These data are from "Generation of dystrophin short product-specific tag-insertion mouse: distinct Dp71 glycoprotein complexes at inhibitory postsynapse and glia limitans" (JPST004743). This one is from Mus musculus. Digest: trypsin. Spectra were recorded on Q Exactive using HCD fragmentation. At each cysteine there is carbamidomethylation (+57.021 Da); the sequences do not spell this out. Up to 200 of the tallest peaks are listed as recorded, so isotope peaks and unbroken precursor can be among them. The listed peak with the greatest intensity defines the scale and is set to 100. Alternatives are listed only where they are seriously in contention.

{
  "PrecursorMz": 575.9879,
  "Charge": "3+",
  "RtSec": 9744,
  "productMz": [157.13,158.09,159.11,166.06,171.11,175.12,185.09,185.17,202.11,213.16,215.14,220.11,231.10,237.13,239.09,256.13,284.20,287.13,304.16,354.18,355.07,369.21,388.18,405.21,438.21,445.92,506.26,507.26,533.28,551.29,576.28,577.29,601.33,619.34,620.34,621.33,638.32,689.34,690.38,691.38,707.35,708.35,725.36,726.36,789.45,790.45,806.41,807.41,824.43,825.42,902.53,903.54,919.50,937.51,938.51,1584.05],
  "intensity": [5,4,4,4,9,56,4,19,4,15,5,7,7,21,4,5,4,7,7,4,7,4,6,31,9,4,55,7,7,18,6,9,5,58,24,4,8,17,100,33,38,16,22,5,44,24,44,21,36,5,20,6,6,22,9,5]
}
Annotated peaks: [(175.12, "y1"), (304.16, "y2"), (405.21, "y3"), (506.26, "y4"), (619.34, "y5"), (690.38, "y6"), (789.45, "y7"), (902.53, "y8"), (237.13, "b2"), (438.21, "b4"), (551.29, "b5"), (638.32, "b6"), (725.36, "b7"), (824.43, "b8"), (937.51, "b9"), (158.09, "y1-NH3"), (287.13, "y2-NH3"), (388.18, "y3-NH3"), (601.33, "y5-H2O"), (533.28, "b5-H2O"), (707.35, "b7-H2O"), (354.18, "b7-H2O(2+)"), (806.41, "b8-H2O"), (919.50, "b9-H2O"), (171.11, "internal-VA"), (185.17, "internal-VL-CO"), (213.16, "internal-VL"), (215.14, "internal-LT"), (231.10, "internal-TE"), (284.20, "internal-LVA"), (507.26, "y4 13C"), (691.38, "y6 13C"), (708.35, "b7-H2O 13C"), (726.36, "b7 13C"), (790.45, "y7 13C"), (807.41, "b8-H2O 13C"), (903.54, "y8 13C"), (938.51, "b9 13C")]
Call: VHNSLSSVLVALTTER [secure, 99%]
PTMs: none | Molecular formula: C74H128N22O25 | Calculated monoisotopic mass: 1724.9421 Da | Error: -0.1 ppm | Organism: Mus musculus | Measured neutral mass: 1724.942 Da | Residues whose order the peaks leave open: V1-H2, N3-S4